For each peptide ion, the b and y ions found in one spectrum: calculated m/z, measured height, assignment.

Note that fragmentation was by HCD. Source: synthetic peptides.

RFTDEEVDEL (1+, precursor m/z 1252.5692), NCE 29
(304.18, 3) [b2]
(405.22, 4) [b3]
(520.25, 59) [b4]
(649.29, 9) [b5]
(778.34, 12) [b6]
(877.41, 6) [b7]
(992.43, 100) [b8]
(1121.47, 16) [b9]

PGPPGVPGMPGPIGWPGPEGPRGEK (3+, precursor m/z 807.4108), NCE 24
(147.11, 5) [y1]
(155.08, 21) [b2]
(252.13, 12) [b3]
(349.19, 5) [b4]
(406.21, 7) [b5]
(435.23, 5) [y8 2+]
(505.28, 85) [b6]
(512.26, 84) [y10 2+]
(602.33, 9) [b7]
(605.30, 6) [y11 2+]
(633.81, 8) [y12 2+]
(643.35, 7) [y6]
(690.36, 3) [y13 2+]
(738.88, 5) [y14 2+]
(790.39, 36) [b9]
(815.92, 39) [y16 2+]
(869.45, 7) [y8]
(881.44, 4) [y17 2+]
(909.95, 4) [y18 2+]
(926.47, 10) [y9]
(944.47, 6) [b11]
(958.48, 100) [y19 2+]
(1008.01, 6) [y20 2+]
(1023.52, 68) [y10]
(1036.52, 8) [y21 2+]
(1085.05, 34) [y22 2+]
(1137.56, 5) [b24 2+]
(1154.60, 6) [b13]
(1162.09, 5) [y24 2+]
(1211.62, 17) [b14]
(1266.62, 7) [y12]
(1397.70, 14) [b15]

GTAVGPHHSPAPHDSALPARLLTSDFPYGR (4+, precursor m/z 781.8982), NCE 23
(159.08, 5) [b2]
(230.11, 6) [b3]
(329.18, 14) [b4]
(386.20, 10) [b5]
(492.26, 6) [y4]
(506.75, 15) [b11 2+]
(555.28, 12) [b12 2+]
(620.32, 9) [b7]
(623.81, 46) [b13 2+]
(639.32, 62) [y5]
(681.32, 41) [b14 2+]
(705.03, 100) [y19 3+]
(728.39, 6) [b22 3+]
(728.71, 5) [y20 3+]
(746.90, 36) [y13 2+]
(754.35, 16) [y6]
(757.37, 19) [b8]
(760.36, 33) [b16 2+]
(761.06, 37) [y21 3+]
(790.07, 29) [y22 3+]
(791.08, 12) [b24 3+]
(803.44, 23) [y14 2+]
(816.90, 26) [b17 2+]
(829.42, 82) [b25 3+]
(835.76, 8) [y23 3+]
(838.96, 14) [y15 2+]
(844.41, 11) [b9]
(878.45, 8) [b26 3+]
(881.45, 9) [y24 3+]
(882.48, 42) [y16 2+]
(913.80, 26) [y25 3+]
(932.80, 48) [y26 3+]
(939.99, 42) [y17 2+]
(965.83, 8) [y27 3+]
(1008.52, 14) [y18 2+]
(1012.50, 34) [b11]

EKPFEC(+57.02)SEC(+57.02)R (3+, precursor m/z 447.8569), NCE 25
(168.08, 1) [y2 2+]
(175.12, 7) [y1]
(232.60, 1) [y3 2+]
(258.14, 2) [b2]
(276.12, 8) [y4 2+]
(335.15, 43) [y2]
(356.13, 21) [y5 2+]
(420.65, 1) [y6 2+]
(464.19, 45) [y3]
(494.19, 1) [y7 2+]
(502.27, 4) [b4]
(542.71, 26) [y8 2+]
(551.22, 100) [y4]
(584.23, 1) [b9 2+]
(606.76, 5) [y9 2+]
(631.31, 6) [b5]
(711.25, 40) [y5]
(791.34, 1) [b6]
(840.30, 5) [y6]
(987.37, 2) [y7]

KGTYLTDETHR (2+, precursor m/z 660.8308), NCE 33
(175.12, 39) [y1]
(186.12, 21) [b2]
(287.17, 12) [b3]
(312.18, 10) [y2]
(413.23, 21) [y3]
(436.22, 4) [y7 2+]
(450.23, 10) [b4]
(517.75, 3) [y8 2+]
(542.27, 54) [y4]
(563.32, 12) [b5]
(568.27, 7) [y9 2+]
(573.77, 2) [b10 2+]
(596.78, 10) [y10 2+]
(657.30, 34) [y5]
(664.37, 3) [b6]
(758.34, 100) [y6]
(779.39, 14) [b7]
(871.43, 79) [y7]
(908.44, 4) [b8]
(1009.48, 3) [b9]
(1034.49, 48) [y8]
(1135.54, 28) [y9]
(1146.54, 9) [b10]
(1192.56, 81) [y10]